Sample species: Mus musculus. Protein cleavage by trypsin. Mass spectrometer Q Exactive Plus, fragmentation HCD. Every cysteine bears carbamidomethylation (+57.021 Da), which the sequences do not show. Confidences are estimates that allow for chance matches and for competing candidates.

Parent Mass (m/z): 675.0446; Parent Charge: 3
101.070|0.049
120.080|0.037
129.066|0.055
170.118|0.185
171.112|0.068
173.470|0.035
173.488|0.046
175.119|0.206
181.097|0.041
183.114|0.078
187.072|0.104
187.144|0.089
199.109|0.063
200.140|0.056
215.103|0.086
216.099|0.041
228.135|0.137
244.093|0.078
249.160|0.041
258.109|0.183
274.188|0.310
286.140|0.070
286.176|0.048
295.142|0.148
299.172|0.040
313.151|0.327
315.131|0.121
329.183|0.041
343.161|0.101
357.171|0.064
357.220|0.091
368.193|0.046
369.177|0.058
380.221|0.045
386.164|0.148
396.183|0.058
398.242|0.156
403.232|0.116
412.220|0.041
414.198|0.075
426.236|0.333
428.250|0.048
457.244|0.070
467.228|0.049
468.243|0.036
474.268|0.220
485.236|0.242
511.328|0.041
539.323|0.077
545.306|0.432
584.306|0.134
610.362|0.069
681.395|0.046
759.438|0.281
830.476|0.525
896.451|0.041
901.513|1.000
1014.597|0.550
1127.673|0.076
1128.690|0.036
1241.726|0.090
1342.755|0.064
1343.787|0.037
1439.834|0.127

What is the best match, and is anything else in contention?
GAVDAAVPTNIIAAK(+86.04)AAEVR
Confidence in the match: 0.90
Runners-up: none in contention

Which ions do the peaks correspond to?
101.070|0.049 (a2)
120.080|0.037 (?)
129.066|0.055 (b2)
170.118|0.185 (?)
171.112|0.068 (internal AV)
173.470|0.035 (?)
173.488|0.046 (?)
175.119|0.206 (y1)
181.097|0.041 (internal PT-H2O)
183.114|0.078 (?)
187.072|0.104 (internal DA)
187.144|0.089 (?)
199.109|0.063 (internal PT)
200.140|0.056 (a3)
215.103|0.086 (internal VD)
216.099|0.041 (internal TN)
228.135|0.137 (b3)
244.093|0.078 (?)
249.160|0.041 (?)
258.109|0.183 (internal DAA)
274.188|0.310 (y2)
286.140|0.070 (internal AVD)
286.176|0.048 (internal AK(+86.04))
295.142|0.148 (internal PTN-H2O)
299.172|0.040 (?)
313.151|0.327 (internal PTN)
315.131|0.121 (?)
329.183|0.041 (internal TNI)
343.161|0.101 (b4)
357.171|0.064 (?)
357.220|0.091 (?)
368.193|0.046 (?)
369.177|0.058 (?)
380.221|0.045 (y6++)
386.164|0.148 (?)
396.183|0.058 (?)
398.242|0.156 (?)
403.232|0.116 (y3)
412.220|0.041 (internal VPTN)
414.198|0.075 (b5)
426.236|0.333 (internal PTNI)
428.250|0.048 (internal AAK(+86.04)A)
457.244|0.070 (y4-NH3)
467.228|0.049 (b6-H2O)
468.243|0.036 (?)
474.268|0.220 (y4)
485.236|0.242 (b6)
511.328|0.041 (?)
539.323|0.077 (internal PTNII)
545.306|0.432 (y5)
584.306|0.134 (b7)
610.362|0.069 (internal PTNIIA)
681.395|0.046 (?)
759.438|0.281 (y6)
830.476|0.525 (y7)
896.451|0.041 (b10)
901.513|1.000 (y8)
1014.597|0.550 (y9)
1127.673|0.076 (y10)
1128.690|0.036 (?)
1241.726|0.090 (y11)
1342.755|0.064 (?)
1343.787|0.037 (?)
1439.834|0.127 (y13)

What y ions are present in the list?
y1, y2, y3, y4, y5, y6, y7, y8, y9, y10, y11 and y13.

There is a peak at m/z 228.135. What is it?
At m/z 228.135: b3, corresponding to the first 3 residues (GAV), charge 1+.

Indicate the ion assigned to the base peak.
The ion y8 accounts for m/z 901.513: the last 8 residues (AAKAAEVR), charge 1+.

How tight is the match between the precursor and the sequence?
Expected m/z 675.0443; deviation +0.5 ppm.